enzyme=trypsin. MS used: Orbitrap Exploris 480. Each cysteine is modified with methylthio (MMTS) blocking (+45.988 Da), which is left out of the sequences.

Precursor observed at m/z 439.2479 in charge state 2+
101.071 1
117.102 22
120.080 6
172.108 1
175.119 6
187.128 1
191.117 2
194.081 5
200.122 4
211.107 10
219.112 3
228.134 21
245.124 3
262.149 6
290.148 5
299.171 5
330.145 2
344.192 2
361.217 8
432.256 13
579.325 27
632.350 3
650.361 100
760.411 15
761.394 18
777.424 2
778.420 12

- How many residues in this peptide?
  The peptide is 8 residues long.

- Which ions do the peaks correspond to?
  y1+ +R (175.119) | y2+ +S (262.149) | y3+ +V (361.217) | y4+ +A (432.256) | y5+ +F (579.325) | y6+ +A (650.361) | y7+ +Q (778.420) | b2+ +VQ (228.134) | b3+ +A (299.171) | y2-NH3+ (245.124) | y3-NH3+ (344.192) | y6-H2O+ (632.350) | y7-H2O+ (760.411) | y7-NH3+ (761.394) | b2-NH3+ (211.107) | int. AF-CO (191.117) | int. AF (219.112) | int. AFA (290.148) | imm Q (101.071) | imm F (120.080)

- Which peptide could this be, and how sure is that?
  VQAFAVSR
Confidence: 99%
Other contenders: nothing close

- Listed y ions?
  y1, y2, y3, y4, y5, y6 and y7.

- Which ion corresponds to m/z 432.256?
  What appears at m/z 432.256 is y4+, namely the last 4 residues (AVSR), charge 1+.

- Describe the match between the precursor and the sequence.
  Error in ppm: -0.6 (calculated m/z 439.2482).

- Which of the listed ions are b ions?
  b2 and b3.